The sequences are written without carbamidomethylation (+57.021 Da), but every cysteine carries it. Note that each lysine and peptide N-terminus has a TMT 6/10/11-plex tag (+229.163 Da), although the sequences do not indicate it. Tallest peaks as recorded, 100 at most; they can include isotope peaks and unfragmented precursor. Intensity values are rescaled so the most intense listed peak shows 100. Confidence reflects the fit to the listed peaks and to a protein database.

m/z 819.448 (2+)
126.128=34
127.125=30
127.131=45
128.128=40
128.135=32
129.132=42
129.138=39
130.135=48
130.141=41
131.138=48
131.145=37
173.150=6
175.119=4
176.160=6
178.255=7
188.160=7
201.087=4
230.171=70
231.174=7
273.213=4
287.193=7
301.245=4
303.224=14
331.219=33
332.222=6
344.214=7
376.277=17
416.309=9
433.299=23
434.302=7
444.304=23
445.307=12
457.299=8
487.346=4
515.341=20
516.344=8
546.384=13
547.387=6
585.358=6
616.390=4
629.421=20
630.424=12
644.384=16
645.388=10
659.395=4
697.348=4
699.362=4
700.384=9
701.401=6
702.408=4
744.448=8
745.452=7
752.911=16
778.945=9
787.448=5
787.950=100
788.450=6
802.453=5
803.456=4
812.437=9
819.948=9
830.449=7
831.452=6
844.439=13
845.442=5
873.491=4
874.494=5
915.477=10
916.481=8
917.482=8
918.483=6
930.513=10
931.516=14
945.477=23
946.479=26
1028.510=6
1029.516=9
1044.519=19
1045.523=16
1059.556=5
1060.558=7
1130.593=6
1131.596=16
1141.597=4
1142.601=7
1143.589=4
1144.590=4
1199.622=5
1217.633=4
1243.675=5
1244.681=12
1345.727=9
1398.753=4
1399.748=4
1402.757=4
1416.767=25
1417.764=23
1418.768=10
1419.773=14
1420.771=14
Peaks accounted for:
- reporter, 126.128
- reporter, 127.125
- reporter, 127.131
- reporter, 128.128
- reporter, 128.135
- reporter, 129.132
- reporter, 129.138
- reporter, 130.135
- reporter, 130.141
- reporter, 131.138
- reporter, 131.145
- tag ion, 230.171
- tag ion 13C, 231.174
- a1, 303.224
- b1, 331.219
- b1 13C, 332.222
- y1, 376.277
- a2, 416.309
- y2, 433.299
- y2 13C, 434.302
- b2, 444.304
- b2 13C, 445.307
- a3, 487.346
- b3, 515.341
- b3 13C, 516.344
- y3, 546.384
- y3 13C, 547.387
- a4, 616.390
- y4-CH4SO, 629.421
- y4-CH4SO 13C, 630.424
- b4, 644.384
- b4 13C, 645.388
- b5, 701.401
- b5 13C, 702.408
- y5-CH4SO, 744.448
- y5-CH4SO 13C, 745.452
- prec-CH4SO++, 787.448
- a6, 802.453
- a6 13C, 803.456
- b6-H2O, 812.437
- b6, 830.449
- b6 13C, 831.452
- y6-CH4SO, 873.491
- a7, 917.482
- a7 13C, 918.483
- y7-CH4SO, 930.513
- b7, 945.477
- b7 13C, 946.479
- b8-CH4SO, 1028.510
- y8-CH4SO, 1059.556
- y9-CH4SO, 1130.593
- b9-CH4SO, 1141.597
- y10-CH4SO, 1243.675
Shortlist:
1. TLAEGEDM[+15.9949]LGK, probability 0.99
Molecular formula: C64[13C]8H122N14[15N]2O24S; Calculated mass: 1636.8748 Da; Share of listed intensity explained: 65%; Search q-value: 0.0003; Source protein: Transcriptional regulator, TetR family (Dhaf_4522, B8FWM5); Protein positions: 71-81; Protein's organism: Desulfitobacterium hafniense

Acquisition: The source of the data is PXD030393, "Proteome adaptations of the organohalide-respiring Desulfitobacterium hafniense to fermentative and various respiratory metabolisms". Sample species: Desulfitobacterium hafniense DCB-2. Sample details: strain: DCB-2; material: cells; extract: OFF-Gel peptide fraction; fraction: 01. Digest: trypsin. Fragment spectra were generated by HCD and measured on Orbitrap Fusion Lumos.